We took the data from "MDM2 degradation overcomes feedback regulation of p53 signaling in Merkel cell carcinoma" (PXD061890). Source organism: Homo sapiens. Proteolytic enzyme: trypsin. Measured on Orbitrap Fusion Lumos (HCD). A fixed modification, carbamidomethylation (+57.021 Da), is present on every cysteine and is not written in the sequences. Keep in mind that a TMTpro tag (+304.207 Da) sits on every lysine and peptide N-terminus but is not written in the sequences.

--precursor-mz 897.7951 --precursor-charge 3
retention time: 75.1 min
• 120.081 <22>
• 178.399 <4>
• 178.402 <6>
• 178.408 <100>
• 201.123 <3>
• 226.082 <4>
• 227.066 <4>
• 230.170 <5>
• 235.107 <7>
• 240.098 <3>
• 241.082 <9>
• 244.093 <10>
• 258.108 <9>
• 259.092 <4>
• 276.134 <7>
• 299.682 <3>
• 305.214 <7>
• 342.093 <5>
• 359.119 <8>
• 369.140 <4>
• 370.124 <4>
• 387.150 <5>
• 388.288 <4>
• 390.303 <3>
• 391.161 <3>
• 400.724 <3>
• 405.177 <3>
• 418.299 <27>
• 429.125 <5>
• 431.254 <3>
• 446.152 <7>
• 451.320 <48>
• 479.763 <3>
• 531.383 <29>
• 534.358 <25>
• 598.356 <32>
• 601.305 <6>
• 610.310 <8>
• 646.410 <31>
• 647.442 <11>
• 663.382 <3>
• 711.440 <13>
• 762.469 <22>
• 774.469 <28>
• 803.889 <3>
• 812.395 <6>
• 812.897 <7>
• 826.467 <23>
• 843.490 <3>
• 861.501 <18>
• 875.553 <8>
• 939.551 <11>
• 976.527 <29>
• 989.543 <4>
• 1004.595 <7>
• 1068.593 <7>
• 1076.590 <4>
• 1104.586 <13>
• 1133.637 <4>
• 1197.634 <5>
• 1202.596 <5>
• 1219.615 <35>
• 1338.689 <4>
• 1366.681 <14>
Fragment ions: y1+ at 451.320; b8+ at 1219.615; y2+ at 598.356; b3+ at 646.410; b6+ at 976.527; b2+ at 531.383; b4+ at 774.469; b1+ at 418.299; y2-CH4SO+ at 534.358; y4+ at 826.467; F immonium at 120.081; y4-CH4SO+ at 762.469; b5+ at 861.501; b9+ at 1366.681; y3+ at 711.440; b7+ at 1104.586; y3-CH4SO+ at 647.442; y5+ at 939.551; internal-DQ at 244.093; internal-QE at 258.108; internal-EE-H2O at 241.082; y5-CH4SO+ at 875.553; internal-DQD at 359.119; internal-FQ at 276.134; y6-CH4SO+ at 1004.595; y6+ at 1068.593; intact tag at 305.214; internal-DQSD at 446.152; b8-NH3+ at 1202.596; internal-QEE at 387.150; y7+ at 1197.634; y7-CH4SO+ at 1133.637; internal-QEE-H2O at 369.140; a9+ at 1338.689; a7+ at 1076.590; internal-EE at 259.092; a1+ at 390.303; internal-QDF at 391.161; y2++ at 299.682; internal-QE-H2O at 240.098; internal-FQE at 405.177; b5-H2O+ at 843.490
Sequences that fit:
  LLDQSDQDFQEELDLM(+15.99)K: 0.99
Formula: C104[13C]14H189N23[15N]4O41S
Cleavages seen: 16 of 16
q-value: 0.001
Source protein: Ras GTPase-activating-like protein IQGAP1 (IQGAP1, P46940)
Residues: 875-891
Organism: Homo sapiens
Measured neutral mass: 2690.363 Da
Cleavage: one end was not made by the enzyme
Stretches of unproven order: none